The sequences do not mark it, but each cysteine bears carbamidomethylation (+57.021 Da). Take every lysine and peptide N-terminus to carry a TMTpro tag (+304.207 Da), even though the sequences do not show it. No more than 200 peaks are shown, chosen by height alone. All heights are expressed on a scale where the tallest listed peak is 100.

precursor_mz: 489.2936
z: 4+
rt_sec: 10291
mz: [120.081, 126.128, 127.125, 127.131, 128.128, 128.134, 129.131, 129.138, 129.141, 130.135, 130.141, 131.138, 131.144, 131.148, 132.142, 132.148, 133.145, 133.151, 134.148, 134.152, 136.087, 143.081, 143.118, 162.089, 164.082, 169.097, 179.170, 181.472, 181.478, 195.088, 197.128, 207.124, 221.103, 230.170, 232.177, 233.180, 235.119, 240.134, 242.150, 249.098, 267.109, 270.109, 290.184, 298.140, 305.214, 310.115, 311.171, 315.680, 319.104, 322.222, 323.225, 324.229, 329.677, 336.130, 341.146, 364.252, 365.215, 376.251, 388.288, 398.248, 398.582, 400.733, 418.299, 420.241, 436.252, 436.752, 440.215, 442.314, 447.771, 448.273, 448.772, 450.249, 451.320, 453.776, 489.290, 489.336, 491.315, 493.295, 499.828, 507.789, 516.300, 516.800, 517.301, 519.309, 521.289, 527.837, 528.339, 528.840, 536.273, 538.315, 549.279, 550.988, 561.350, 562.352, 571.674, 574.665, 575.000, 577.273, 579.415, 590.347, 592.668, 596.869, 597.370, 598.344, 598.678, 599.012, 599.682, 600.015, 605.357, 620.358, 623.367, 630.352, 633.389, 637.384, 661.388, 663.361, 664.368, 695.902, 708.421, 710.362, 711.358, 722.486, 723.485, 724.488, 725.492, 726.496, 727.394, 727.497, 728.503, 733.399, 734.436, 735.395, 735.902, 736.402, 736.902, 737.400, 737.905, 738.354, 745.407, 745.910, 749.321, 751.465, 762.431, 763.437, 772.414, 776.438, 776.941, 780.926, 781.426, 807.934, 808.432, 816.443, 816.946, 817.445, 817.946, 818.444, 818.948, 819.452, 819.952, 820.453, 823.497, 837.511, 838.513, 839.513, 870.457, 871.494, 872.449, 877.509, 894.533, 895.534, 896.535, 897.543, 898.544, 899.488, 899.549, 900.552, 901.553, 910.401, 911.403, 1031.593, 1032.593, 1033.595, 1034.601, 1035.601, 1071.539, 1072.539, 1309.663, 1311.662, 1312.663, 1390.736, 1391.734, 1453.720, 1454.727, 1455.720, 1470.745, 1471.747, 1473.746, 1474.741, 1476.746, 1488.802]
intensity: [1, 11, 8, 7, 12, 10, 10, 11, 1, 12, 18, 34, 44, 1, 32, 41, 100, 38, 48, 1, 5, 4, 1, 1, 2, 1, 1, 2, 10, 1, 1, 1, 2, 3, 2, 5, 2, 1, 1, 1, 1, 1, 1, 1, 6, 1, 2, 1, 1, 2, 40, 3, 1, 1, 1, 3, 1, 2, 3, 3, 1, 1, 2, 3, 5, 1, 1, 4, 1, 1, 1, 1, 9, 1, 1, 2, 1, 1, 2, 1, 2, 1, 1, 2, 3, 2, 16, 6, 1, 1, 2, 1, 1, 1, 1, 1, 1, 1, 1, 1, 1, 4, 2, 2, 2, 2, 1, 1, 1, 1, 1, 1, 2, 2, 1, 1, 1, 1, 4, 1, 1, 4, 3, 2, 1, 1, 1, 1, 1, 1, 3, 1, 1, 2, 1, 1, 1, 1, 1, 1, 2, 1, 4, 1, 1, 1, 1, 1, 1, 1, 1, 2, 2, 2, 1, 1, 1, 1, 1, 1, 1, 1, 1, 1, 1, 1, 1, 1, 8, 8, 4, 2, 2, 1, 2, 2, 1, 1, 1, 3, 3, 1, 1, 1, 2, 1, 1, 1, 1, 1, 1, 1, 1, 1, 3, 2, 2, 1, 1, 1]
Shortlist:
1. AAVSEHGDKK - 99%
Modifications: only the fixed ones | Formula: C67[13C]21H147N17[15N]6O25 | Error: -0.6 ppm | Bonds covered: 7 of 9 | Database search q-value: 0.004 | Organism: Mus musculus | Cleavage: one end was not made by the enzyme | Stretches of unproven order: A2-S4
Peak labels: 133.145 (tag reporter), 134.148 (tag reporter), 131.144 (tag reporter), 132.148 (tag reporter), 133.151 (tag reporter), 131.138 (tag reporter), 132.142 (tag reporter), 130.141 (tag reporter), 528.339 (y4^2), 128.128 (tag reporter), 130.135 (tag reporter), 129.138 (tag reporter), 126.128 (tag reporter), 128.134 (tag reporter), 129.131 (tag reporter), 451.320 (y1), 127.125 (tag reporter), 127.131 (tag reporter), 305.214 (tag ion), 528.840 (y4^2 13C), 762.431 (b5), 442.314 (y2^2), 596.869 (y5^2), 398.248 (y5^3), 734.436 (a5), 499.828 (y3^2), 376.251 (b1), 1071.539 (b8), 633.389 (b4), 597.370 (y5^2 13C), 491.315 (y3-NH3^2), 489.290 (prec^4), 899.488 (b6), 310.115 (internal HGD), 450.249 (b6^2), 536.273 (b8^2), 871.494 (a6), 605.357 (internal GDK), 1072.539 (b8 13C), 131.148 (tag reporter), 134.152 (tag reporter), 695.902 (y7-H2O^2), 661.388 (y6^2), 398.582 (y5^3 13C), 763.437 (b5 13C), 129.141 (tag reporter)

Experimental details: The study covers Homo sapiens and Mus musculus. Recorded for this sample: run type: fraction series; material: hippocampus; tmt channels: wild type and Crbn knockout mice (4 each); fraction: 4. The digesting enzyme was trypsin. Spectra from Orbitrap Eclipse, fragmentation method HCD.